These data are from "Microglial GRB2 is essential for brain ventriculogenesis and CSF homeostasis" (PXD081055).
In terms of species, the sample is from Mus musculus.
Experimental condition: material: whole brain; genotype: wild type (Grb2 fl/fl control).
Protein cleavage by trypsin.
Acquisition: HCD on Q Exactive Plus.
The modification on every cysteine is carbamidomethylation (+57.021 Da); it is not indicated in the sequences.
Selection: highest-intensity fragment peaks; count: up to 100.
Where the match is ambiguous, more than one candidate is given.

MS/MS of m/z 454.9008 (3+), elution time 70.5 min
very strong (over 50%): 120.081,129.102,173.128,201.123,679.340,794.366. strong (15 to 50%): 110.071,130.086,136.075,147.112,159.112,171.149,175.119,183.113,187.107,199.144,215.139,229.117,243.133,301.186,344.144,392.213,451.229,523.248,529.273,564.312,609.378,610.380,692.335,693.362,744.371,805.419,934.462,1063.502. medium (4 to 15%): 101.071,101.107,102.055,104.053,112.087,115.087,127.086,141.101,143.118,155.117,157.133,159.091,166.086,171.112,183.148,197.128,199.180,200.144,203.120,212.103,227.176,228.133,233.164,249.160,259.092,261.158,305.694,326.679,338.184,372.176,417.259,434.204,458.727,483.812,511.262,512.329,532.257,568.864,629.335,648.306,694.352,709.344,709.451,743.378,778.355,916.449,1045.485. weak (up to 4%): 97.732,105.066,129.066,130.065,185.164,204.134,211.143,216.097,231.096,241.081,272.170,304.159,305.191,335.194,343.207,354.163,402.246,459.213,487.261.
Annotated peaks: y1 +K 147.112, y3 +ST 335.194, y4 +G 392.213, y5 +H 529.273, y6 +Y 692.335, y7 +I 805.419, y8 +E 934.462, y9 +E 1063.502, y9^2 532.257, b2 +VS 187.107, y1-18 129.102, y1-17 130.086, y5-18 511.262, y8-18 916.449, y8-18^2 458.727, y9-18 1045.485, y9-18^2 523.248, a2 159.112, int LEE-18 354.163, int LEE 372.176, imm. K 101.107, imm. E 102.055, imm. H 110.071, imm. Y 136.075
Peptide call: VSLEEIYHGSTK
ID confidence: almost certain
Close rivals: nothing close
Modified residues: none | Calculated monoisotopic mass: 1361.6827 Da | Precursor mass error: -1.6 ppm | Matched intensity: 30% | Bond coverage: 9 of 11 | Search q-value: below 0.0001 | Protein match: DnaJ homolog subfamily B member 5 (Dnajb5, O89114) | Protein positions: 177-188 | Taxon: Mus musculus | Neutral mass: 1361.681 Da
Probably mixed in: IDDIFER, charge 2, m/z 454.23; its peaks: y1 175.119, b2 229.117, y2 304.159, b3 344.144, y3 451.229, y4 564.312, y5 679.340, y6 794.366